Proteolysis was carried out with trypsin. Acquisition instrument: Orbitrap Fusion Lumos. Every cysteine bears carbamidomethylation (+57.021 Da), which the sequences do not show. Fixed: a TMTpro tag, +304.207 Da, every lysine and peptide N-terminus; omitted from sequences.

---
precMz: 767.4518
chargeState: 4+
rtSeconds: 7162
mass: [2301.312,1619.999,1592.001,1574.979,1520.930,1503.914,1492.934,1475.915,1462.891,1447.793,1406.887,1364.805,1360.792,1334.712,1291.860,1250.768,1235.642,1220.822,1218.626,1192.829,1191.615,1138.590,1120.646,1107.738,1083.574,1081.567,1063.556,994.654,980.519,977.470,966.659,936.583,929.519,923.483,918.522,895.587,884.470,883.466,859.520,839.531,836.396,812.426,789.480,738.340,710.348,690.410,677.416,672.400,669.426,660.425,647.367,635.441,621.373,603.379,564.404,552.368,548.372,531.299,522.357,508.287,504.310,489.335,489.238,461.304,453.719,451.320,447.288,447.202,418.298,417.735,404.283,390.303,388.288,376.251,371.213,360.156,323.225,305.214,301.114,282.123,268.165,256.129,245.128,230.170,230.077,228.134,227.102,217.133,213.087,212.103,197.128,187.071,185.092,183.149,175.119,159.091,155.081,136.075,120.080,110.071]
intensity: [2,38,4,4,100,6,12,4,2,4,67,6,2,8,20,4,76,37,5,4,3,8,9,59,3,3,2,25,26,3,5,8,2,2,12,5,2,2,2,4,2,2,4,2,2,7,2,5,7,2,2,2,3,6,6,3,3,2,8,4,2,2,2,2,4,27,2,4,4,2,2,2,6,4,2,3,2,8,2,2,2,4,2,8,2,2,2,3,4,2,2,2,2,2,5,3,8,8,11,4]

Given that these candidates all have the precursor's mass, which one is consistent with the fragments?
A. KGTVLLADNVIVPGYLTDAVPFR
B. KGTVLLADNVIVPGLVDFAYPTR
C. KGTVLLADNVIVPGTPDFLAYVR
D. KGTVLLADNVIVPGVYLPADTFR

Selected: C, KGTVLLADNVIVPGTPDFLAYVR. b and y ion matches: 16 for A, 15 for B, 18 for C and 15 for D.

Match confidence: high
What each peak is: 120.08 (immonium F), 136.08 (immonium Y), 155.08 (int(PG)), 175.12 (y1), 185.09 (int(PD-28)), 187.07 (int(AD)), 197.13 (int(VP)), 213.09 (int(PD)), 230.08 (int(DN)), 256.13 (int(PGT)), 301.11 (int(ADN)), 305.21 (tag ion), 360.16 (int(PDF)), 508.29 (y4), 621.37 (y5), 883.47 (y7), 884.47 (y7+i), 895.59 (b3), 966.66 (a4), 980.52 (y8), 994.65 (b4), 1063.56 (y9-18), 1081.57 (y9), 1107.74 (b5), 1138.59 (y10), 1192.83 (a6), 1218.63 (y11-17), 1220.82 (b6), 1235.64 (y11), 1291.86 (b7), 1334.71 (y12), 1406.89 (b8), 1447.79 (y13), 1492.93 (a9), 1503.91 (b9-17), 1520.93 (b9), 1592.00 (a10), 1620.00 (b10)